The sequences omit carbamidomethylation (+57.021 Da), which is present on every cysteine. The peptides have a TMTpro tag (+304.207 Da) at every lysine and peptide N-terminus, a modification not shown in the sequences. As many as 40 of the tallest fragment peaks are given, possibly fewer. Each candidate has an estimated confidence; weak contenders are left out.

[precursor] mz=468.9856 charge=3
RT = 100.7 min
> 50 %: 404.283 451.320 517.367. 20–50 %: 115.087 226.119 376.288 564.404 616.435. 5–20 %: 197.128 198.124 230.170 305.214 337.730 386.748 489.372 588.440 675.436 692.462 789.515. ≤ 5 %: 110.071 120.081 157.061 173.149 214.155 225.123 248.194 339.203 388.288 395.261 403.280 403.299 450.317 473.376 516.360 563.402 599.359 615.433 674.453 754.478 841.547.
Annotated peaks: 517.367 b2, 404.283 b1, 451.320 y1, 616.435 b3, 564.404 y2, 226.119 PQ internal, 376.288 a1, 305.214 intact tag, 675.436 y3-NH3, 198.124 PQ-CO internal, 489.372 a2, 692.462 y3, 789.515 y4, 386.748 y4-NH3 2+, 197.128 VP internal, 588.440 a3, 395.261 y4 2+, 674.453 y3-H2O, 339.203 PQL internal, 841.547 b5
Rank 1: VIVPQLK, probability 99%
Mods: only the fixed ones | Chemical formula: C54[13C]14H119N11[15N]4O15 | Mass error: -0.8 ppm | Explained intensity: 83% | Bonds covered: 6 of 6 | Source protein: Aminomethyltransferase, mitochondrial (AMT, P48728) | Protein positions: 307-313 | Neutral mass: 1403.935 Da

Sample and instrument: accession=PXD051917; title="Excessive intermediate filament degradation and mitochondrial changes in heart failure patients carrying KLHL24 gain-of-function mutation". organism=Homo sapiens. Cardiomyocytes were lysed in SDS, reduced, alkylated, digested with trypsin, labelled with TMTpro, pooled and split into 20 high-pH fractions. FFPE heart tissue was digested label-free. Both were run on nanoLC C18 with Orbitrap Exploris 480 DDA. Peptides were generated by digestion with trypsin. Instrument used: Orbitrap Exploris 480. Fragmentation used: HCD.